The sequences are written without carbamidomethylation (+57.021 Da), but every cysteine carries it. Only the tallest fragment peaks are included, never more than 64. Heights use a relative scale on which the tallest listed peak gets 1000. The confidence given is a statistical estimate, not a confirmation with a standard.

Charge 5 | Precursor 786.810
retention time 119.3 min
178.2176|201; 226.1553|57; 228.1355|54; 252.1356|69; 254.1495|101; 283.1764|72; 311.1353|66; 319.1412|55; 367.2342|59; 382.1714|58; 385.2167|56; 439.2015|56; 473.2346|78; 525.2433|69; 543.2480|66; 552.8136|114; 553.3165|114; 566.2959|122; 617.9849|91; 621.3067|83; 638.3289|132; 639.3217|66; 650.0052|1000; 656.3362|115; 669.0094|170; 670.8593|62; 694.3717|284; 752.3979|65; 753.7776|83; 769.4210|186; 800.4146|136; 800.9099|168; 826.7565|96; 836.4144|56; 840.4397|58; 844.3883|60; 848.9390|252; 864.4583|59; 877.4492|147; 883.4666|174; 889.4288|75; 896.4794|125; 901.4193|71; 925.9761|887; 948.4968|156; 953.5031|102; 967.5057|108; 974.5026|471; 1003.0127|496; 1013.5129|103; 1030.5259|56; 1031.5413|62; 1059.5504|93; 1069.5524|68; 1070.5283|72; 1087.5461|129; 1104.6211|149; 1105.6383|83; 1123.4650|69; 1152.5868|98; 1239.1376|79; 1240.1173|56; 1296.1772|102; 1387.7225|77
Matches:
  QAGAAGSLLNFGPGVLSSGQLGPPGPPN[Deamidated]APDHAALHPFRR (very likely, 90%)
Calculated monoisotopic mass: 3929.0085 Da | Cleavages seen: 16 of 39 | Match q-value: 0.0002 | Species: Macaca mulatta | Measured neutral mass: 3929.014 Da
Peak annotations: y18^3 650.0052 | y17^2 925.9761 | y19^2 1003.0127 | y18^2 974.5026 | y12^2 694.3717 | y15^2 848.9390 | b9 769.4210 | b10 883.4666 | y19^3 669.0094 | y14^2 isotope 800.9099 | y28^3 948.4968 | y9 1104.6211 | y16^2 877.4492 | y14^2 800.4146 | b8-H2O 638.3289 | b12 1087.5461 | y15^3 566.2959 | b8 656.3362 | y9^2 isotope 553.3165 | y9^2 552.8136 | y29^3 967.5057 | b11-NH3 1013.5129 | internal-PGV 254.1495 | y20^2 1059.5504 | y24^2 1239.1376 | y12 1387.7225 | b12-NH3 1070.5283 | b7-H2O 525.2433 | internal-GPP 252.1356 | b12-H2O 1069.5524 | b4-NH3 311.1353 | b7 543.2480 | b9-NH3 752.3979 | internal-PGVL 367.2342 | b5-NH3 382.1714 | b11 1030.5259 | internal-NFG 319.1412 | internal-LN 228.1355

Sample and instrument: The biological source of the sample is Macaca mulatta. Sample details: material: depleted plasma; health: cortical injury of primary motor cortex; time: 14 days after injury (before second infusion). Proteins were proteolysed with trypsin. Peptides were fragmented with HCD and the spectra were recorded on Orbitrap Fusion Lumos.